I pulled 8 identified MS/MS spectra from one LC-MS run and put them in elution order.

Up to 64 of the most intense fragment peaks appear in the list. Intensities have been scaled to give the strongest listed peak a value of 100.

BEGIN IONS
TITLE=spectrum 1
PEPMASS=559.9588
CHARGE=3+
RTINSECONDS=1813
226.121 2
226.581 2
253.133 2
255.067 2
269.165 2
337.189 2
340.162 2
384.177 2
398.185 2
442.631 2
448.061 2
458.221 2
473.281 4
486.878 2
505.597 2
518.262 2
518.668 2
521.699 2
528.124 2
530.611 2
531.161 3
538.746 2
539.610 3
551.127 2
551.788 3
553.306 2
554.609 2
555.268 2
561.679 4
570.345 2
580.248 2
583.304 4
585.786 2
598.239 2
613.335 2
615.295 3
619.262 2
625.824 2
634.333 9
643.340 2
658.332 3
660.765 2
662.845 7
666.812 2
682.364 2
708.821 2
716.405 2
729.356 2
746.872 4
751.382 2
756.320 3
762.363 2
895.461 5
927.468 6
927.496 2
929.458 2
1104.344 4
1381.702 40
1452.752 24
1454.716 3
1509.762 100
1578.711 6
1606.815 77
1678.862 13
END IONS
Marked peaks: 226.121 -> b3, 340.162 -> internal-PGAGG, 473.281 -> y5, 553.306 -> y6-NH3, 570.345 -> y6, 625.824 -> y12-NH3^2+, 634.333 -> y12^2+, 662.845 -> y13^2+, 746.872 -> y16-NH3^2+, 751.382 -> b9, 927.468 -> y9, 1381.702 -> y14, 1452.752 -> y15, 1509.762 -> y16, 1606.815 -> y17
Assignment: APGAGGPSRPEMPVGAAR, probability 0.99

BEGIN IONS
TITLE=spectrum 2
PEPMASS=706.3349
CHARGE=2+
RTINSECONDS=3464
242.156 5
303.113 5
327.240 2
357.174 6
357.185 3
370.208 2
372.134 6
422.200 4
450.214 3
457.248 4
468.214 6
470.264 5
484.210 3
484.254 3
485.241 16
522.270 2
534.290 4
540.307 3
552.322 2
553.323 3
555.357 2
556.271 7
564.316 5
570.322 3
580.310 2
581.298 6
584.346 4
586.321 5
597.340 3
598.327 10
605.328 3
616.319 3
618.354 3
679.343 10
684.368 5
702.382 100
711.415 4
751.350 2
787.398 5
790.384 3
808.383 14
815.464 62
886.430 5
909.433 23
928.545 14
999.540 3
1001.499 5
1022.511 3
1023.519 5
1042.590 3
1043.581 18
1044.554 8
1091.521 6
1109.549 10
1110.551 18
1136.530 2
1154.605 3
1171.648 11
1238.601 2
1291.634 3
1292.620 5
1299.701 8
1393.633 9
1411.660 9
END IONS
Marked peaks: 303.113 -> b2, 372.134 -> b3-H2O, 564.316 -> y4, 679.343 -> y5, 808.383 -> y6, 909.433 -> y7, 1022.511 -> y8, 1109.549 -> y9, 1411.660 -> parent
Assignment: C[Propionamide]QSLTEDLEFR, probability 0.99

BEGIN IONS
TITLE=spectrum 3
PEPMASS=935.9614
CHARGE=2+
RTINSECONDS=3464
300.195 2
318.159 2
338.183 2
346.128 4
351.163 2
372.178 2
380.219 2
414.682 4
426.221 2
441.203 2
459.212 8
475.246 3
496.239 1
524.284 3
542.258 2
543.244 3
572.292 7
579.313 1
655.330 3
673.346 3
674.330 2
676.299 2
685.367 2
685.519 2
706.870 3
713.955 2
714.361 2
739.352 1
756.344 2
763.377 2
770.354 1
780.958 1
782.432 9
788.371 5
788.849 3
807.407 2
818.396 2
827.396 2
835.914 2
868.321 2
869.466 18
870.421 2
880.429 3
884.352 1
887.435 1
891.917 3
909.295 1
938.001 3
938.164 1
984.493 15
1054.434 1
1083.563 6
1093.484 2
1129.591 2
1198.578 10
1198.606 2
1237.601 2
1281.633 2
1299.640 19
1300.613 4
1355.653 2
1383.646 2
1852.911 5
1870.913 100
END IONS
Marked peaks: 338.183 -> y2, 346.128 -> internal-SEE, 372.178 -> internal-EEL, 441.203 -> b4-H2O, 459.212 -> b4, 475.246 -> y3, 572.292 -> b5, 655.330 -> b6-H2O, 673.346 -> b6, 685.367 -> y5, 706.870 -> y12^2+, 770.354 -> b7-H2O, 782.432 -> y6, 788.371 -> b7, 827.396 -> y14-NH3^2+, 835.914 -> y14^2+, 869.466 -> y7, 870.421 -> y15-H2O^2+, 887.435 -> b8, 984.493 -> y8, 1083.563 -> y9, 1198.578 -> y10, 1281.633 -> b12-H2O, 1299.640 -> b12, 1870.913 -> parent
Assignment: ISEELTDVDSPLPHYR, probability 0.99

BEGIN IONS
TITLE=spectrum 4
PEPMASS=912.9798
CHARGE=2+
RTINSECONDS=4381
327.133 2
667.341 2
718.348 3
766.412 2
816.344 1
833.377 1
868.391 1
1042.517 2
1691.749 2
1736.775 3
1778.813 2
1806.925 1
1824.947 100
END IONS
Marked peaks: 327.133 -> b2, 667.341 -> b5, 718.348 -> y5, 766.412 -> b6, 816.344 -> y6-NH3, 833.377 -> y6, 1042.517 -> y8-NH3, 1824.947 -> parent
Assignment: YYLNLVLIDEEERR, probability 0.90

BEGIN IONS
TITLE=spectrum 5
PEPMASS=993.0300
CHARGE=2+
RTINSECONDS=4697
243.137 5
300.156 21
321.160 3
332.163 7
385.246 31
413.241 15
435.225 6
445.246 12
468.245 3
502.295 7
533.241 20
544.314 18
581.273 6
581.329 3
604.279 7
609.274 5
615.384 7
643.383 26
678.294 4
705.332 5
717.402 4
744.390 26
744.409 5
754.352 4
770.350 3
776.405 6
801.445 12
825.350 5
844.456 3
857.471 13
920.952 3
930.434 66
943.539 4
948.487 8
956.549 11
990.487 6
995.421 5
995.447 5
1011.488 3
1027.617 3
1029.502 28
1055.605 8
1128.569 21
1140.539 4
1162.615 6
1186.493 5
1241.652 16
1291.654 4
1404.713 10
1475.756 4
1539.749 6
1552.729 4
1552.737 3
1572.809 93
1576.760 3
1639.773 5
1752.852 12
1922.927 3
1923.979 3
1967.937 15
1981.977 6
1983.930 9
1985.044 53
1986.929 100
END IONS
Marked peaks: 243.137 -> b2, 300.156 -> b3, 321.160 -> y2, 332.163 -> internal-PAY, 385.246 -> a4, 413.241 -> b4, 445.246 -> internal-IPAY, 533.241 -> y4, 544.314 -> internal-PAYIV, 581.329 -> b6, 604.279 -> y5, 643.383 -> internal-PAYIVV, 705.332 -> y6, 744.390 -> b7, 857.471 -> b8, 930.434 -> y8, 956.549 -> b9, 1011.488 -> y9-H2O, 1027.617 -> a10, 1029.502 -> y9, 1055.605 -> b10, 1128.569 -> y10, 1241.652 -> y11, 1404.713 -> y12, 1475.756 -> y13, 1572.809 -> y14, 1985.044 -> parent
Assignment: LEGIPAYIVVPQTAPDC[Propionamide]K, probability 0.99

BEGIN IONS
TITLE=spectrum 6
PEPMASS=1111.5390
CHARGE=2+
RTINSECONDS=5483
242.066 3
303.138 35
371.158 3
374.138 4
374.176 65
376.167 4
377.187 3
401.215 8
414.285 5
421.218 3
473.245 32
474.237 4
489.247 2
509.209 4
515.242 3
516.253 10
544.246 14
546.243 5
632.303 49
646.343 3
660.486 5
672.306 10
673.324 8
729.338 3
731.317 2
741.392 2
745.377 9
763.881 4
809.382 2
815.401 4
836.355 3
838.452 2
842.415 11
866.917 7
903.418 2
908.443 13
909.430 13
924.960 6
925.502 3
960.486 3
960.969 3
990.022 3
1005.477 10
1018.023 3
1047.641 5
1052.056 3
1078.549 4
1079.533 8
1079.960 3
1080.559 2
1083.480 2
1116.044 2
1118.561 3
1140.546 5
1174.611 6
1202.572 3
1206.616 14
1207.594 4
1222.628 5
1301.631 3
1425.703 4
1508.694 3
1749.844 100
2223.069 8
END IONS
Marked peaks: 303.138 -> b2, 374.138 -> internal-PEM[Oxidation], 374.176 -> b3, 401.215 -> y3, 473.245 -> b4, 544.246 -> internal-PEM[Oxidation]GL, 632.303 -> y6, 672.306 -> internal-PEM[Oxidation]GLQ, 745.377 -> y7, 866.917 -> y16-NH3^2+, 908.443 -> y8, 924.960 -> y17^2+, 960.486 -> y18^2+, 1078.549 -> y10, 1206.616 -> y11, 1749.844 -> y16
Assignment: [Acetyl]-M[Oxidation]LAVPEM[Oxidation]GLQGLYIGSSPER, probability 0.90

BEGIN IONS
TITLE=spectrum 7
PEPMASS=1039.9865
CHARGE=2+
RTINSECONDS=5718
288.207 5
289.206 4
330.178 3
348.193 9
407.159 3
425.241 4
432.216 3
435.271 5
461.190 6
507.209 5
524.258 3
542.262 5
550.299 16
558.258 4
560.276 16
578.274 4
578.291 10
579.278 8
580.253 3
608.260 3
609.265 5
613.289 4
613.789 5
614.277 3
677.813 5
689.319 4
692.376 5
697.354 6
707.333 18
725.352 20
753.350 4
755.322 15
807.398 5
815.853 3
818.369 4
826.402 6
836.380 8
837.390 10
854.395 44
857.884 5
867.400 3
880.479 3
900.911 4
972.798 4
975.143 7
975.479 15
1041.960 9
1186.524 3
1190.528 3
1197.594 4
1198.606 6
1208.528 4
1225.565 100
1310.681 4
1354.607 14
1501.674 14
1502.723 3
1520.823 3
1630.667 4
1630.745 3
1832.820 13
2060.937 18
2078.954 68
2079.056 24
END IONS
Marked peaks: 288.207 -> y2, 330.178 -> b3-H2O, 348.193 -> b3, 435.271 -> y3, 507.209 -> internal-TEFE, 550.299 -> y4, 560.276 -> b5-H2O, 578.274 -> b5, 613.289 -> y10^2+, 613.789 -> y10^2+ M+1, 677.813 -> y11^2+, 692.376 -> y6, 697.354 -> a6, 707.333 -> b6-H2O, 725.352 -> b6, 807.398 -> y7, 815.853 -> y13^2+, 826.402 -> a7, 836.380 -> b7-H2O, 854.395 -> b7, 857.884 -> y14-NH3^2+, 1208.528 -> y10-NH3, 1225.565 -> y10, 1354.607 -> y11, 1501.674 -> y12, 1630.745 -> y13, 1832.820 -> y15, 2078.954 -> parent
Assignment: FVTTEFEPC[Propionamide]FDAADFIR, probability 0.99

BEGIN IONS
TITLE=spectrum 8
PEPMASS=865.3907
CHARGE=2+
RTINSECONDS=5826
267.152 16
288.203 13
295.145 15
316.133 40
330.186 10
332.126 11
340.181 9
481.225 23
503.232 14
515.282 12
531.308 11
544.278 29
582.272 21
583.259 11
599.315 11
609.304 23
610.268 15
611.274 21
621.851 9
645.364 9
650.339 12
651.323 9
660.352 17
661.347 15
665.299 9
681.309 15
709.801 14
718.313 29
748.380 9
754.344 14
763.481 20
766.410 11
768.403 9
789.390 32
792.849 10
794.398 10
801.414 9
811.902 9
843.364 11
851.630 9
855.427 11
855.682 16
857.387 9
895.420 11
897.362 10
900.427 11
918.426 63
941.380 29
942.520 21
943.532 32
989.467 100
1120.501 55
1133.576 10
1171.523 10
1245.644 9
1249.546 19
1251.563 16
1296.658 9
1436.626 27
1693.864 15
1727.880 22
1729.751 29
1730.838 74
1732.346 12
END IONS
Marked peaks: 267.152 -> a2, 288.203 -> y2, 295.145 -> b2, 332.126 -> internal-EMA, 481.225 -> b3, 531.308 -> y4, 582.272 -> a4, 610.268 -> b4, 660.352 -> y5, 709.801 -> y11-NH3^2+, 718.313 -> y11^2+, 789.390 -> y6, 900.427 -> y7-H2O, 918.426 -> y7, 941.380 -> b7, 989.467 -> y8, 1120.501 -> y9, 1249.546 -> y10
Assignment: FFWEMAEEEGWIR, probability 0.99

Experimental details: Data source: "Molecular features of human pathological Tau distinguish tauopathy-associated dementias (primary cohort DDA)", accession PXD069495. The analysed material came from Homo sapiens. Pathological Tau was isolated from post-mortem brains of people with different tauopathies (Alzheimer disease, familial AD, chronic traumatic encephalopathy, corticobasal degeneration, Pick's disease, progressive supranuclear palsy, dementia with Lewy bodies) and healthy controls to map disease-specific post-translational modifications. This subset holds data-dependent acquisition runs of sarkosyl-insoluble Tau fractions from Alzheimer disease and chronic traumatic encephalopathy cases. Sample details: material: cerebral cortex; clinical group: chronic traumatic encephalopathy; extract: sarkosyl-insoluble fraction. enzyme=trypsin. The peptides were measured on timsTOF Pro.